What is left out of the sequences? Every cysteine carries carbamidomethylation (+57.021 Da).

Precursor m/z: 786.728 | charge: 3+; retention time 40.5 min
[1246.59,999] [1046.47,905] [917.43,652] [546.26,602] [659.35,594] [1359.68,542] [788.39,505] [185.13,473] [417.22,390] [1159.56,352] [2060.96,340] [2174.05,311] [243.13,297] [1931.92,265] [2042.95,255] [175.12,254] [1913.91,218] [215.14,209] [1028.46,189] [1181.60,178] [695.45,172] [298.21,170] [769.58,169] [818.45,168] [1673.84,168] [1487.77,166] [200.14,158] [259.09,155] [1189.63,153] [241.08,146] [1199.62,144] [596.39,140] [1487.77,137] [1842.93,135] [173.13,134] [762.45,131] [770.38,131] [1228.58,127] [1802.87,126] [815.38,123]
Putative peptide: ALLEEEGEKLSIEEEIENQR, probability 0.99
Modified residues: none | Formula: C99H164N26O40 | Theoretical neutral mass: 2357.1598 Da | Bonds covered: 16 of 19 | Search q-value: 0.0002 | Observed mass: 2357.162 Da | Stretches of unproven order: A1-L2, G7-E8, N18-Q19
Annotation: 175.12 y_1; 185.13 b_2; 215.14 internal LE-CO; 241.08 internal EE-H2O; 243.13 internal LE; 259.09 internal EE; 298.21 b_3; 417.22 y_3; 546.26 y_4; 659.35 y_5; 770.38 y_6-H2O; 788.39 y_6; 917.43 y_7; 1028.46 y_8-H2O; 1046.47 y_8; 1159.56 y_9; 1181.60 b_11-H2O; 1199.62 b_11; 1228.58 y_10-H2O; 1246.59 y_10; 1359.68 y_11; 1487.77 y_12; 1673.84 y_14; 1802.87 y_15; 1913.91 y_16-H2O; 1931.92 y_16; 2042.95 y_17-H2O; 2060.96 y_17; 2174.05 y_18

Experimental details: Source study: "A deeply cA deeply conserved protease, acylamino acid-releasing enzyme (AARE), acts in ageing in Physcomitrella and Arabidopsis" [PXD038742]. Recorded for this sample: organism: Physcomitrella patens. For digestion, trypsin was used. Spectrometer: Q Exactive.